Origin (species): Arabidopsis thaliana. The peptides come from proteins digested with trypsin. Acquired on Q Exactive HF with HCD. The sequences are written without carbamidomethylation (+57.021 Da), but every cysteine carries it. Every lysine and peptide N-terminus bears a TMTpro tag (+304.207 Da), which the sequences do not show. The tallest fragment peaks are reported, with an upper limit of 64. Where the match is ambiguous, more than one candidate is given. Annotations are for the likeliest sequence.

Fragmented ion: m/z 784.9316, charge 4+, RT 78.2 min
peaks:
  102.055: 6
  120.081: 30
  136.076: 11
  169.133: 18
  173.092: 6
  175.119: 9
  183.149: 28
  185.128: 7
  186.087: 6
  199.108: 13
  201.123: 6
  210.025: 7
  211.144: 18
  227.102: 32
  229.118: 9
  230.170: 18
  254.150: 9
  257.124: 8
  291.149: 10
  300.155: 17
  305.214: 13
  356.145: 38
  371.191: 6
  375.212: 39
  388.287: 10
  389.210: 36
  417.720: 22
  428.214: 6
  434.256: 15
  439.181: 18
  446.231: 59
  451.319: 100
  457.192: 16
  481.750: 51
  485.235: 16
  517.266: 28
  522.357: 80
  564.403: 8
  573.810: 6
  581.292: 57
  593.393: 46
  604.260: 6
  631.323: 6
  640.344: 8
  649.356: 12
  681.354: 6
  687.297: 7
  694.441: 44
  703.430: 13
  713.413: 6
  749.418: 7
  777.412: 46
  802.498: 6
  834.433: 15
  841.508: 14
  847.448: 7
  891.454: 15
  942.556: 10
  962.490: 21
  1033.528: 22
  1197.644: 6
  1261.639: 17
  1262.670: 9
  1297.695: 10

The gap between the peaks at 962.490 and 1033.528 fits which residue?
The gap equals 71.038 and corresponds to alanine (A), which has a residue mass of 71.037.

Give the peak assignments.
451.319: y1
522.357: y2
593.393: y3
694.441: y4
841.508: y5
942.556: y6
1297.695: y9
649.356: y9(2+)
434.256: b1
581.292: b2
777.412: b4
834.433: b5
891.454: b6
962.490: b7
1033.528: b8
1261.639: b10
640.344: y9-H2O(2+)
713.413: b4-CH4SO
1197.644: b10-CH4SO
749.418: a4
173.092: internal TA
183.149: internal PL-CO
185.128: internal AL
186.087: internal GGA
199.108: internal PE-CO
201.123: internal LD-CO
211.144: internal PL
227.102: internal PE
229.118: internal LD
254.150: internal PVG
257.124: internal GGAA
300.155: internal ALD
356.145: internal PEE
371.191: internal AALD
457.192: internal PEET
604.260: internal PEETF
102.055: imm(E)
120.081: imm(F)
305.214: tag ion

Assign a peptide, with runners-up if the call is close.
EM[+15.9949]PVGGAALDLVGVPLPEETFTAAK [99%]

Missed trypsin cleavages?
None.

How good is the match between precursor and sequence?
Against the calculated m/z of 784.9328, the error is -1.6 ppm.

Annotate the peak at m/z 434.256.
For m/z 434.256, the assignment is b1: the first residue (E), charge 1+.

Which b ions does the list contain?
b1, b2, b4, b5, b6, b7, b8 and b10.